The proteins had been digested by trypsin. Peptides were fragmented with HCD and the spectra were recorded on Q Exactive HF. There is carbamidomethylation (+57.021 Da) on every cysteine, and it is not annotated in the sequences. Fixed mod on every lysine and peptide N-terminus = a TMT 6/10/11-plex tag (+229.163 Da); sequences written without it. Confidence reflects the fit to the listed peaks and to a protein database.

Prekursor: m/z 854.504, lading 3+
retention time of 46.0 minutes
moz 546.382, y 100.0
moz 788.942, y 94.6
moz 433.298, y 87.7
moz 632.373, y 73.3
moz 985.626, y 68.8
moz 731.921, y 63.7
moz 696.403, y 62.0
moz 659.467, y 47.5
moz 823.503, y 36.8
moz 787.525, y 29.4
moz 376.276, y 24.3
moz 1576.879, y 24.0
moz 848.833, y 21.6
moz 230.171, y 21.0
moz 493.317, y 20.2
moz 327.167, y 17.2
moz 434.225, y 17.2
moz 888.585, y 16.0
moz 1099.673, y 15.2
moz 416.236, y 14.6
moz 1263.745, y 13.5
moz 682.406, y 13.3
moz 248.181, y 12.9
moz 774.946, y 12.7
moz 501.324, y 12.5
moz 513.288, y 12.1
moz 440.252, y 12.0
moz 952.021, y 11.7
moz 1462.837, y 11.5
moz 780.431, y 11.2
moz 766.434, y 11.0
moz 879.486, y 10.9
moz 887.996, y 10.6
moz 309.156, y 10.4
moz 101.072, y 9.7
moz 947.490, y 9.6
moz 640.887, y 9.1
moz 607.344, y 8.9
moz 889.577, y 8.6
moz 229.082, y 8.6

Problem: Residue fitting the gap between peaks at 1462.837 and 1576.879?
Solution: The observed gap, 114.042, agrees with the residue mass of asparagine (N), 114.043.

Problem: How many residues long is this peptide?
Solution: Length: 17 residues.

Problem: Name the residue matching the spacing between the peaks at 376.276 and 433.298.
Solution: The peaks are 57.022 apart, matching glycine (G) with residue mass 57.021.

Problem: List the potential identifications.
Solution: KEALTFDQANPTQILGK
Est. probability: 99%

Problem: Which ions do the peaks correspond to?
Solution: 546.38 (y3); 788.94 (b10²⁺); 433.30 (y2); 632.37 (b7²⁺); 985.63 (y7); 731.92 (b9²⁺); 696.40 (b8²⁺); 659.47 (y4); 787.53 (y5); 376.28 (y1); 1576.88 (b10); 848.83 (p-NH3³⁺); 230.17 (intact tag); 493.32 (y7²⁺); 327.17 (int PTQ); 1099.67 (y8); 1263.75 (b7); 501.32 (b5²⁺); 440.25 (int PTQI); 952.02 (b13²⁺); 1462.84 (b9); 780.43 (b10-NH3²⁺); 879.49 (b12-NH3²⁺); 888.00 (b12²⁺); 309.16 (int PTQ-H2O); 101.07 (immonium Q); 640.89 (y10-H2O²⁺)

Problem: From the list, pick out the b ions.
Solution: b5, b7, b8, b9, b10, b12 and b13.

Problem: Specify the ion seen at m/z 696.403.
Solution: m/z 696.403: b8²⁺, the first 8 residues (KEALTFDQ), charge 2+.